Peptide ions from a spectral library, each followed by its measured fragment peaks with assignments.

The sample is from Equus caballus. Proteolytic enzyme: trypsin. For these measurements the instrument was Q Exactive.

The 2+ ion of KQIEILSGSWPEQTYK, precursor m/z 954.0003
<peaks>
1650.836|7 y14
1537.756|9 y13
1408.708|10 y12
1295.626|21 y11
1182.543|28 y10
1142.618|6 b10
1095.511|14 y9
1038.485|7 y8
951.460|12 y7
765.378|100 y6
747.365|8 y6-H2O
725.455|7 b6
668.325|6 y5
619.273|8 int(PEQTY)
612.371|21 b5
601.261|6
595.350|6 b5-NH3
594.361|6 b5-H2O
584.378|10 a5
539.283|18 y4
522.255|14 y4-NH3
521.273|9 y4-H2O
499.288|15 b4
484.277|6 int(QIEI)
482.262|7 b4-NH3
481.276|8 b4-H2O
472.289|11
456.209|17 int(PEQT)
438.198|17
411.223|19 y3
371.193|15 int(QIE)
370.246|24 b3
356.218|12 int(IEI)
355.161|35 int(PEQ)
354.166|6
353.217|11 b3-NH3
353.182|10 int(QIE-H2O)
352.234|16 b3-H2O
325.223|5
310.176|18 y2
259.213|8
257.161|26 b2
244.129|7
243.134|18 int(IE)
242.150|12 int(QI)
240.135|33 b2-NH3
239.151|32 b2-H2O
227.103|20 int(PE)
225.124|7 int(IE-H2O)
222.124|17
214.155|13 int(QI-CO)
213.123|9
212.140|8
212.103|8
205.097|16
197.165|19
197.129|11
195.113|8
175.119|6
159.092|10 immonium W
147.113|22 y1
146.129|6
136.076|12 immonium Y
130.087|13 y1-NH3
</peaks>
Confidence in the match: 0.99

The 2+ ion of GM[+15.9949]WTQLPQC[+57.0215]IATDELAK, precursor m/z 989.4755
<peaks>
1358.694|11 y12
1245.614|100 y11
786.342|15
747.389|26 y7
715.322|11 b6-H2O
676.353|19 y6
669.334|13 b6-CH4SO
653.309|11
570.270|11 int(PQC[+57.0215]IA)
499.233|17 int(LPQC[+57.0215])
492.191|10 b4
474.179|14 b4-H2O
460.277|16 y4
417.161|10 int(ATDE)
408.224|12
391.144|20 b3
386.149|28 int(PQC[+57.0215])
288.134|14 int(WT)
273.127|15
265.118|11
230.114|16 int(TQ)
226.119|30 int(PQ)
218.150|15 y2
205.064|59 b2
188.038|30
159.092|60 immonium W
147.113|15 y1
138.055|31
136.076|11
132.081|14
130.066|17
</peaks>
Confidence in the match: 0.99